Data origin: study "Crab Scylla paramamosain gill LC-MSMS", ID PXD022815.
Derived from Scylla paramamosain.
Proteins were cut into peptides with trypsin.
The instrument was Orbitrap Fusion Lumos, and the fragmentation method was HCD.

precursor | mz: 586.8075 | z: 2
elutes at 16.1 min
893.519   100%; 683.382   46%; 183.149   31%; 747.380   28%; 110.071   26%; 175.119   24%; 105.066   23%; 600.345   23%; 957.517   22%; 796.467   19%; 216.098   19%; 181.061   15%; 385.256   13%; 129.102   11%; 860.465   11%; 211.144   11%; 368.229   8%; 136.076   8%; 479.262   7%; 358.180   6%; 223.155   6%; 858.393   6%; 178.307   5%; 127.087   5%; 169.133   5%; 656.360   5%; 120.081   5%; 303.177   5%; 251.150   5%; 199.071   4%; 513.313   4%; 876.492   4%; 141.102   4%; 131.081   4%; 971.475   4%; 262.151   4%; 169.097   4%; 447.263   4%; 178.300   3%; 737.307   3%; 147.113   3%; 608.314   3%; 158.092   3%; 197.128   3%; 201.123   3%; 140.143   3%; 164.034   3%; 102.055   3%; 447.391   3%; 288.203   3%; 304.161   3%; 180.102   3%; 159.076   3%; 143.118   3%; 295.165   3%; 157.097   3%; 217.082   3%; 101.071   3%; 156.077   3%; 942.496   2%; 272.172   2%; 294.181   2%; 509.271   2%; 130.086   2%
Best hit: SQPIM(ox)SQPLR 99%
PTMs: oxidation on M5 | Formula: C49H85N15O16S | Calculated mass: 1171.6019 Da | Mass error: -1.3 ppm | Explained intensity: 57% | Backbone bonds with an ion: 8 of 9 | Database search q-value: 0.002 | Protein: Uncharacterized protein (O3P69_004766, A0AAW0UAZ8) | Species: Scylla paramamosain | Precursor neutral mass: 1171.600 Da
Marked peaks:
- 175.119: y1
- 288.203: y2
- 385.256: y3
- 513.313: y4
- 600.345: y5
- 747.380: y6
- 860.465: y7
- 957.517: y8
- 479.262: y8++
- 216.098: b2
- 158.092: y1-NH3
- 368.229: y3-NH3
- 683.382: y6-CH4SO
- 796.467: y7-CH4SO
- 893.519: y8-CH4SO
- 447.263: y8-CH4SO++
- 199.071: b2-NH3
- 509.271: b5-CH4SO
- 358.180: int(PIM(ox))
- 101.071: immonium Q